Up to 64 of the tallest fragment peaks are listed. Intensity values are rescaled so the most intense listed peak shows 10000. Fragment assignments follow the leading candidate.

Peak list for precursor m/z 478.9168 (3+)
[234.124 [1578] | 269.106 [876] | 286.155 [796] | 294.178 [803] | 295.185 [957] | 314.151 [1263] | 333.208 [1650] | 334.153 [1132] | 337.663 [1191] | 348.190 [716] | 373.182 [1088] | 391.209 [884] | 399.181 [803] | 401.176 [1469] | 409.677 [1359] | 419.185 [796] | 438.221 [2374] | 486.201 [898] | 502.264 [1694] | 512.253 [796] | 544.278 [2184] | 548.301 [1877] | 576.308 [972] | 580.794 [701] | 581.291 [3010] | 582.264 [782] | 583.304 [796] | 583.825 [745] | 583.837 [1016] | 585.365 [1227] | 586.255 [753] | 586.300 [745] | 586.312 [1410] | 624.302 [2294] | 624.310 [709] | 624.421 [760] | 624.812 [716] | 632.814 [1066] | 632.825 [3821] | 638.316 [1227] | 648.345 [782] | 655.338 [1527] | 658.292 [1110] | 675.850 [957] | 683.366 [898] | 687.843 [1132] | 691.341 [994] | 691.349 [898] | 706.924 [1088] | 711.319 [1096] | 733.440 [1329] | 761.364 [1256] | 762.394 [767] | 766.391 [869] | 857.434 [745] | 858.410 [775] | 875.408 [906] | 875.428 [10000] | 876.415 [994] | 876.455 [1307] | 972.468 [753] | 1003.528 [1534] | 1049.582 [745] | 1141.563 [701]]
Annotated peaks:
mz,ion
294.18,y2
544.28,y4
691.35,y5
875.43,y7
438.22,y7(2+)
1003.53,y8
502.26,y8(2+)
632.83,y10(2+)
1141.56,b10
337.66,y5-NH3(2+)
761.36,y6-NH3
857.43,y7-H2O
858.41,y7-NH3
624.31,y10-NH3(2+)
624.81,y10-NH3(2+) 13C
Peptide call: AVNFKPSFSYFK
Certainty: 0.99
Modifications: none; Molecular formula: C71H99N15O17; Monoisotopic mass: 1433.7343 Da; Precursor mass error: -4.0 ppm; Cleavages seen: 6 of 11; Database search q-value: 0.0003; Organism: Candidatus Lokiarchaeum; Neutral mass: 1433.729 Da; Residues the ladder does not order: A1-V2, N3-F4, P6-S7, S9-Y10, F11-K12

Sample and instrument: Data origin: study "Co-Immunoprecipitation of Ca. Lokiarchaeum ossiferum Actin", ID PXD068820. The sample was prepared from Candidatus Lokiarchaeum ossiferum. The protein sample was treated with trypsin for digestion. Data were collected on timsTOF HT.